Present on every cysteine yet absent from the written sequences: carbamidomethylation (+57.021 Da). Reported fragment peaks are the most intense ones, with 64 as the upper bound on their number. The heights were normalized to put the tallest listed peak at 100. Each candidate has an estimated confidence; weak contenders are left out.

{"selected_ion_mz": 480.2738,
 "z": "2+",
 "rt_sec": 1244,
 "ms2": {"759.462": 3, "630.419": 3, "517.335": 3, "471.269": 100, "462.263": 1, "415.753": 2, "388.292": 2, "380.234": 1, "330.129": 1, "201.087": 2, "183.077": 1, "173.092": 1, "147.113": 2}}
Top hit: EAELEKLK - 99%
PTMs: none; Molecular formula: C42H74N10O15; Monoisotopic mass: 958.5335 Da; Matched intensity: 99%; Backbone bonds with an ion: 6 of 7; Measured neutral mass: 958.533 Da; Residues whose order the peaks leave open: K6-L7
Fragment ions:
| m/z | ion |
|---|---|
| 471.27 | parent-H2O++ |
| 759.46 | y6 |
| 630.42 | y5 |
| 517.34 | y4 |
| 415.75 | y7++ |
| 201.09 | b2 |
| 388.29 | y3 |
| 147.11 | y1 |
| 183.08 | b2-H2O |
| 173.09 | a2 |
| 380.23 | y6++ |
| 330.13 | b3 |

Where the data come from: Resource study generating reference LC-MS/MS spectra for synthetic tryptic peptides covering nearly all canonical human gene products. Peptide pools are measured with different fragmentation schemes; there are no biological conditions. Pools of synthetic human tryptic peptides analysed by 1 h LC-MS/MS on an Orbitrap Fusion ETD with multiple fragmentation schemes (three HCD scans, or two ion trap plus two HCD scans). The sample: run type: standard. Dissociation method: HCD. Material: synthetic peptides.